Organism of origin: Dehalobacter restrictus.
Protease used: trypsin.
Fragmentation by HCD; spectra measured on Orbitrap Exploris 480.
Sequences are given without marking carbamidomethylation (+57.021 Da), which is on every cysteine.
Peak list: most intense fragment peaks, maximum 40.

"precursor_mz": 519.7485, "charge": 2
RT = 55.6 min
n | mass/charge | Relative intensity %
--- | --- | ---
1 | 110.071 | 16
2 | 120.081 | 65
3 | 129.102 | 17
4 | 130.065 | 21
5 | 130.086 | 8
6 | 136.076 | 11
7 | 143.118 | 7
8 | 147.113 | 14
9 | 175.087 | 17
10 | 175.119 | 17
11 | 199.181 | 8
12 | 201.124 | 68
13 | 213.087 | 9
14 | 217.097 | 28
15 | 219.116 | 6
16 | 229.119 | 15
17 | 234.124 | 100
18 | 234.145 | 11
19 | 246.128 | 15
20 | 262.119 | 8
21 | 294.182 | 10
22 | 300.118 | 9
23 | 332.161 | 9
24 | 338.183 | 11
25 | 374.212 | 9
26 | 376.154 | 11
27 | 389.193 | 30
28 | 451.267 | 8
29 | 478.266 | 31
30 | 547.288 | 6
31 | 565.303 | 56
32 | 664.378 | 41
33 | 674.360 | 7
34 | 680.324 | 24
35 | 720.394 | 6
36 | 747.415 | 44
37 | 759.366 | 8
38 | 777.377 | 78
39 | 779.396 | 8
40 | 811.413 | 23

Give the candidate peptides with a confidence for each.
NFPDSPFSK
Match confidence: almost certain, 99%

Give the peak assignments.
y1 147.113
y2 234.145
y4 478.266
y5 565.303
y6 680.324
y7 777.377
y7(2+) 389.193
b2 262.119
y1-H2O 129.102
y1-NH3 130.086
y5-H2O 547.288
y7-H2O 759.366
a2 234.124
internal-PD 213.087
internal-PDS 300.118
internal-SPF 332.161
imm F 120.081
Probably co-isolated: DIM[+15.9949]VNIYR (2+, m/z 520.27): y1 175.119, b2 229.119, y2 338.183, b3 376.154, y3 451.267, y5 664.378, y6 811.413